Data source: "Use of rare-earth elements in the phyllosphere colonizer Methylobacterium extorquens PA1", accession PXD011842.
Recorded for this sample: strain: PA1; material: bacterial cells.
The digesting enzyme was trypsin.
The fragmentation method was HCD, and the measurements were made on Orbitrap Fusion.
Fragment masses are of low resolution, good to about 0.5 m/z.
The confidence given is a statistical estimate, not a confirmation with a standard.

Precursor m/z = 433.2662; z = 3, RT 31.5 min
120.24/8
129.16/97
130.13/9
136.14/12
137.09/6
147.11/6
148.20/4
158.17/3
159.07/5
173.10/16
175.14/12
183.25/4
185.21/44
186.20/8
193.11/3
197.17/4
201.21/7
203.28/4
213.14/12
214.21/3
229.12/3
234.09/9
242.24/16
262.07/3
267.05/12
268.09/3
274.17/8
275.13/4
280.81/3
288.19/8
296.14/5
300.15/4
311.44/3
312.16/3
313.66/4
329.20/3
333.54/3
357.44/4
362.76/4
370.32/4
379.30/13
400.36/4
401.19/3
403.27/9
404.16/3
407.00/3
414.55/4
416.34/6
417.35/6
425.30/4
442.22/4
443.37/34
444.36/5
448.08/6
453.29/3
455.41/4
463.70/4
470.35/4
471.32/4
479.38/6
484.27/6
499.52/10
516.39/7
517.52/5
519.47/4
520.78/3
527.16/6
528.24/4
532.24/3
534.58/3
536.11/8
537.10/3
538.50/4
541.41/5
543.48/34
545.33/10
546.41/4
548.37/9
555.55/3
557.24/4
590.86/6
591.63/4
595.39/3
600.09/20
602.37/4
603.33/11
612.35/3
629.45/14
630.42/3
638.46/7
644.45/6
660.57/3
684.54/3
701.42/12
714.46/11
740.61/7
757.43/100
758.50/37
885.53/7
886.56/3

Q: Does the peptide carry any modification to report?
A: Modifications to report: none.

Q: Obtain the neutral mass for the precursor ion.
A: With 1.00728 as the proton mass, (m/z − 1.00728) × 3 = 1296.777 Da.

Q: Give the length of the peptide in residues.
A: 11 residues.

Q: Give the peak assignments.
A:
129.16 → y1-H2O
147.11 → y1
185.21 → a2
213.14 → b2
300.15 → b3
379.30 → y6²⁺
416.34 → y3
443.37 → y7²⁺
541.41 → b5
543.48 → y9²⁺
545.33 → y4
546.41 → y4+i
600.09 → y10²⁺
638.46 → b6
757.43 → y6
758.50 → y6+i
885.53 → y7
886.56 → y7+i

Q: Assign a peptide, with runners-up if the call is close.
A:
  VLSLKPDELRK, confident

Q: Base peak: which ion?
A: The identity of the m/z 757.43 peak is y6: the last 6 residues (PDELRK), charge 1+.

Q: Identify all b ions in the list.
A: b2, b3, b5 and b6.

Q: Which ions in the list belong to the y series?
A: y1, y3, y4, y6, y7, y9 and y10.

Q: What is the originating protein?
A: AsmA-like C-terminal domain-containing protein (KEC54_18655, A0AAX3WAH9), residues 548 to 558; number of other genes with the same peptide: 2.